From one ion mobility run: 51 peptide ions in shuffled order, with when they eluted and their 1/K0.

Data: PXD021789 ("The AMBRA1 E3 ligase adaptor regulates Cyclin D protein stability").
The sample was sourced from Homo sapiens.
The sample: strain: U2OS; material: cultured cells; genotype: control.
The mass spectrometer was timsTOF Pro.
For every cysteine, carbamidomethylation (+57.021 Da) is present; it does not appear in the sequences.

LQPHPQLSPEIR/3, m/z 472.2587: 13.7 min, 1/K0 0.855
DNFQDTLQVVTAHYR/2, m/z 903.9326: 24.1 min, 1/K0 1.177
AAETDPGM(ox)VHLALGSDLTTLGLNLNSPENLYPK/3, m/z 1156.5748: 32.8 min, 1/K0 1.179
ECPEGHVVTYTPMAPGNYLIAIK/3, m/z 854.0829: 26.6 min, 1/K0 0.981
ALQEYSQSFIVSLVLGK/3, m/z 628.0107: 36.1 min, 1/K0 0.917
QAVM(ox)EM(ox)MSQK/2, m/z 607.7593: 3.1 min, 1/K0 0.910
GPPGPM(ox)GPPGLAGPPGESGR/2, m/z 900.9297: 15.8 min, 1/K0 1.084
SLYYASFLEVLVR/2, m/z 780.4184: 37.5 min, 1/K0 1.046
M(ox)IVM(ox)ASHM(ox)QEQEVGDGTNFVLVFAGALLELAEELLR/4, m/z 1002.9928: 47.3 min, 1/K0 1.030
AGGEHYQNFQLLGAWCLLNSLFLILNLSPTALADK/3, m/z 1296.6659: 47.1 min, 1/K0 1.204
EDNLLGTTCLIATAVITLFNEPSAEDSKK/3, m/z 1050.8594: 46.3 min, 1/K0 1.229
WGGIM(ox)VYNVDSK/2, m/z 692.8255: 19.5 min, 1/K0 0.982
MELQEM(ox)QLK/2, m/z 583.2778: 11.9 min, 1/K0 0.923
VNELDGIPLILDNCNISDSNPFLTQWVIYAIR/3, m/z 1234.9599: 45.7 min, 1/K0 1.182
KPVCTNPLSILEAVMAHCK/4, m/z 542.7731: 23.4 min, 1/K0 0.907
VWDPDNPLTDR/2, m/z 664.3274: 18.7 min, 1/K0 0.973
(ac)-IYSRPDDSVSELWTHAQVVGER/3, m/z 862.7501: 29.8 min, 1/K0 1.129
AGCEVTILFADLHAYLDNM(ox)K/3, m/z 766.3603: 36.5 min, 1/K0 1.011
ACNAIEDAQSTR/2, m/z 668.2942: 7.4 min, 1/K0 0.950
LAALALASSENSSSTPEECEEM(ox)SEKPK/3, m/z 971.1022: 17.0 min, 1/K0 1.115
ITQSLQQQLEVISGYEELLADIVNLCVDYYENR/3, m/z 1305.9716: 47.0 min, 1/K0 1.229
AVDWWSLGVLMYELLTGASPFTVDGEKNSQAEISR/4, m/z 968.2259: 37.1 min, 1/K0 1.108
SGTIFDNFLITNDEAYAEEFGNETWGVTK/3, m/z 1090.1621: 37.3 min, 1/K0 1.198
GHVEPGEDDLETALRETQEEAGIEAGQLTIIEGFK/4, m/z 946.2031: 34.6 min, 1/K0 0.961
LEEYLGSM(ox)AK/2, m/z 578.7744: 10.7 min, 1/K0 0.911
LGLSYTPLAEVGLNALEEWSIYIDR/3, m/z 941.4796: 46.9 min, 1/K0 1.123
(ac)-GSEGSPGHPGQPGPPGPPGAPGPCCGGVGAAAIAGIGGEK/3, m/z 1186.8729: 31.5 min, 1/K0 1.120
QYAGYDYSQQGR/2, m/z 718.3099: 9.2 min, 1/K0 0.976
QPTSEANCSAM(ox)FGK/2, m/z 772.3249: 7.8 min, 1/K0 1.038
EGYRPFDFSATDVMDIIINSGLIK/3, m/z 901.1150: 43.7 min, 1/K0 1.039
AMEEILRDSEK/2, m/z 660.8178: 11.0 min, 1/K0 0.993
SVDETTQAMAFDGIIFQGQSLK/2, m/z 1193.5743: 29.9 min, 1/K0 1.266
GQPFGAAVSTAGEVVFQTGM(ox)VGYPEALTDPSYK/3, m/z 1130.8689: 32.3 min, 1/K0 1.154
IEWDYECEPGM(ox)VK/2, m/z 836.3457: 18.5 min, 1/K0 1.064
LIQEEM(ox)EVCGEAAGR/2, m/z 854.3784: 12.2 min, 1/K0 1.067
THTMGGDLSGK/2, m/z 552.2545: 1.0 min, 1/K0 0.858
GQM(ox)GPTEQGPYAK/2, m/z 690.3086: 6.0 min, 1/K0 0.956
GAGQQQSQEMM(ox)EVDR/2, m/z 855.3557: 8.0 min, 1/K0 1.058
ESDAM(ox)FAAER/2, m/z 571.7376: 7.3 min, 1/K0 0.884
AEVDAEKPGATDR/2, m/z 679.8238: 3.5 min, 1/K0 0.958
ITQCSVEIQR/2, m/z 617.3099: 10.0 min, 1/K0 0.937
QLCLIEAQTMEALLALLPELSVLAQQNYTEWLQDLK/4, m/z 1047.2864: 47.2 min, 1/K0 1.188
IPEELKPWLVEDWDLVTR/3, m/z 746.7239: 33.5 min, 1/K0 0.901
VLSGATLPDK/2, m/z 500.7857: 16.7 min, 1/K0 0.860
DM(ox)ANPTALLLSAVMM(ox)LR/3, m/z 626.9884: 43.1 min, 1/K0 0.958
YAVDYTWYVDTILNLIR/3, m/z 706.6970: 46.8 min, 1/K0 0.928
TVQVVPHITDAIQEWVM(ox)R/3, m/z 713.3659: 29.7 min, 1/K0 0.981
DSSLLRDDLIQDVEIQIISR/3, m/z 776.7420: 36.0 min, 1/K0 0.939
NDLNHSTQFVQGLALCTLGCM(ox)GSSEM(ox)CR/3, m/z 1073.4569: 25.6 min, 1/K0 1.082
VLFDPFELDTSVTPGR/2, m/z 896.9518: 31.7 min, 1/K0 1.134
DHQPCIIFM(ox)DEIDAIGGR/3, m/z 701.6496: 26.3 min, 1/K0 0.884